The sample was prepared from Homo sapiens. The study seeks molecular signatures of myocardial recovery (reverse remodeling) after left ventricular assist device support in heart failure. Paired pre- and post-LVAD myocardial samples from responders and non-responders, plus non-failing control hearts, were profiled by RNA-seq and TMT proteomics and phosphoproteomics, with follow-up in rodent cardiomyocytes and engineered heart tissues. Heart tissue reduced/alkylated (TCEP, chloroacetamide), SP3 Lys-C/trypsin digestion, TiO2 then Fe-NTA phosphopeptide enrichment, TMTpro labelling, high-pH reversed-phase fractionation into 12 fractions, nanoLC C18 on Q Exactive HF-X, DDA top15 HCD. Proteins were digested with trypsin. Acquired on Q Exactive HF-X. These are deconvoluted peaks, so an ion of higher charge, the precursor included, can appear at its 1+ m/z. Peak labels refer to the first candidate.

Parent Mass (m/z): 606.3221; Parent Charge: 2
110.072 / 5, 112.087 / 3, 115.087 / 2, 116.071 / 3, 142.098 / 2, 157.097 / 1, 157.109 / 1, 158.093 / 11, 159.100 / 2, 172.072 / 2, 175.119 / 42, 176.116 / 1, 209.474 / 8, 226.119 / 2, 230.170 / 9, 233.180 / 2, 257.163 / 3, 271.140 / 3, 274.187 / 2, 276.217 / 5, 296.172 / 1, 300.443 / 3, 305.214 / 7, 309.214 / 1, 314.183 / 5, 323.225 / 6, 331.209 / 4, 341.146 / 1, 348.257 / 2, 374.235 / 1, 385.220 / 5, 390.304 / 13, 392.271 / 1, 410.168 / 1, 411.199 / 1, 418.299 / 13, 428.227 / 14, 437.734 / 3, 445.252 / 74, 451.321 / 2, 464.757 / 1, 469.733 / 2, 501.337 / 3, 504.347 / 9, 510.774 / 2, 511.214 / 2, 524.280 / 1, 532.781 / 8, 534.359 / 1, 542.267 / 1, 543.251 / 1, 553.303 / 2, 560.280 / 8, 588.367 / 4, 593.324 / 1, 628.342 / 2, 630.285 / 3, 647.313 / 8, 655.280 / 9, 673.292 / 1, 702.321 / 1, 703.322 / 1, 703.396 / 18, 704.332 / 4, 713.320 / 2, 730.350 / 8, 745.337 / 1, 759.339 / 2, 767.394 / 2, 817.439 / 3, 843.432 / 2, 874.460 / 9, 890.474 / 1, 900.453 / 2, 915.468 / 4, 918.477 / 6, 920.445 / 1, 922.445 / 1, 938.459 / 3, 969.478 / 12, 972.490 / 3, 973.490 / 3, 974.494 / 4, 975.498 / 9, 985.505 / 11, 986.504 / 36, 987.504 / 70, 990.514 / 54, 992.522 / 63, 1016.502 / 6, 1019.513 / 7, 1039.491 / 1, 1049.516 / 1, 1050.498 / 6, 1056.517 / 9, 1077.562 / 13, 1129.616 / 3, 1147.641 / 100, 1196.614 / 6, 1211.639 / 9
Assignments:
175.119  y1
274.187  y2
331.209  y3
445.252  y4
560.280  y5
647.313  y6
418.299  b1
767.394  b4
938.459  b6
157.109  y1-H2O
158.093  y1-NH3
257.163  y2-NH3
314.183  y3-NH3
428.227  y4-NH3
542.267  y5-H2O
543.251  y5-NH3
630.285  y6-NH3
730.350  y7-CH4SO
501.337  b2-CH4SO
588.367  b3-CH4SO
703.396  b4-CH4SO
817.439  b5-CH4SO
874.460  b6-CH4SO
920.445  b6-H2O
1019.513  b7-H2O
390.304  a1
1211.639  precursor
271.140  NGV internal
112.087  imm. R-NH3
305.214  cleaved tag
Sequences that fit:
1) [TMTpro]-LM[Oxidation]SDNGVR: near certain
Modifications: a TMTpro tag on the N-terminus and oxidation on M2; Theoretical neutral mass: 1210.6301 Da; Mass error: -0.3 ppm; Intensity explained: 34%; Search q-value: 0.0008; Protein match: Succinate--CoA ligase [GDP-forming] subunit beta, mitochondrial (SUCLG2, Q96I99); Position in protein: 48-55; Order not shown by the fragments: none